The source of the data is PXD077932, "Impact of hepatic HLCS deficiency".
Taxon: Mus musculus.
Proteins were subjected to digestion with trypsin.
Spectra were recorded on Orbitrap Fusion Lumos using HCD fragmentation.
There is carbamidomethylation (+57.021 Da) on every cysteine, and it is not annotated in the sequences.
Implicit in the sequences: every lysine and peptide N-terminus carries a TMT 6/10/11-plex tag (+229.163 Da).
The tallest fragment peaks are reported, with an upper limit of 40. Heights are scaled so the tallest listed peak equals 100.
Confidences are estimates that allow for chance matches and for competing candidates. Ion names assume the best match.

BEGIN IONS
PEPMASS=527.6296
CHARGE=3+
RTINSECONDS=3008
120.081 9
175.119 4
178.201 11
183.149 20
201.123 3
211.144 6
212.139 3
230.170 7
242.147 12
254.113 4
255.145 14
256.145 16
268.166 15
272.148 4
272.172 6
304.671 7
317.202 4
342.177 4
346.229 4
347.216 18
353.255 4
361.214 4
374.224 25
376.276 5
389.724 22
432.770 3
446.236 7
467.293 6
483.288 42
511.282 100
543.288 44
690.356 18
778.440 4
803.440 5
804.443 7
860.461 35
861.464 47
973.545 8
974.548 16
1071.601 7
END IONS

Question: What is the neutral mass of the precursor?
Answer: 1579.867 Da [(m/z − 1.00728) × 3].

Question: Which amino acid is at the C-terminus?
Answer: Arginine, written R.

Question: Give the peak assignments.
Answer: [(175.119, "y1"), (272.172, "y2"), (446.236, "y4"), (543.288, "y5"), (272.148, "y5(2+)"), (690.356, "y6"), (803.440, "y7"), (860.461, "y8"), (973.545, "y9"), (317.202, "b1"), (374.224, "b2"), (511.282, "b3"), (256.145, "b3(2+)"), (304.671, "b4(2+)"), (361.214, "b5(2+)"), (778.440, "b6"), (389.724, "b6(2+)"), (255.145, "y2-NH3"), (342.177, "y3-NH3"), (346.229, "a2"), (483.288, "a3"), (183.149, "PL-CO internal"), (211.144, "PL internal"), (268.166, "PLG internal"), (120.081, "F immonium"), (230.170, "intact tag")]

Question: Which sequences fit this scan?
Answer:
* SGHPLGLFPSSPR (prob. 99%)

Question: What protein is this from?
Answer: Urocanate hydratase (Uroc1, Q8VC12), residues 158 to 170.

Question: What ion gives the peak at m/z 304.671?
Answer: The ion b4(2+) gives the peak at m/z 304.671; it corresponds to the first 4 residues (SGHP), charge 2+.

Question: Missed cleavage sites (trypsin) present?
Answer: No.